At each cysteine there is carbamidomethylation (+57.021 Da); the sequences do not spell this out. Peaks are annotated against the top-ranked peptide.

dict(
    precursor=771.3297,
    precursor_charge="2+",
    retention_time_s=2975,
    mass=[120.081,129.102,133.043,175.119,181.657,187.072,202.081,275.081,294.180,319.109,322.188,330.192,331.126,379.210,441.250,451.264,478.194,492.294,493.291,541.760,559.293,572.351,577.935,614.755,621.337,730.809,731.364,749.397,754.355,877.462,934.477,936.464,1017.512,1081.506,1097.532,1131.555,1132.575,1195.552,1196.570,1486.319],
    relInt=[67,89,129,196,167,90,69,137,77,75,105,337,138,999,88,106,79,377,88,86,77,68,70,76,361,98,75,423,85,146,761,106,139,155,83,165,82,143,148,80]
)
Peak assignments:
175.119  y1 +R
322.188  y2 +F
379.210  y3 +G
492.294  y4 +I
621.337  y5 +E
749.397  y6 +Q
877.462  y7 +Q
934.477  y8 +G
1081.506  y9 +M[Oxidation]
1195.552  y10 +N
187.072  b2 +GE
1017.512  y9-CH4SO
1131.555  y10-CH4SO
319.109  a3
275.081  internal-CN
120.081  Imm-F
133.043  Imm-C(cam)
Putative peptide: GECNM[Oxidation]GQQEIGFR
Estimated probability: 99%
Calculated mass: 1540.6399 Da
Precursor error: +3.2 ppm
Intensity explained: 65%
Bond coverage: 11 of 12
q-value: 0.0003
Species: Mycobacterium tuberculosis

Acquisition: Source organism: Mycobacterium tuberculosis H37Rv. The peptides come from proteins digested with trypsin. The mass spectrometer was Orbitrap Eclipse.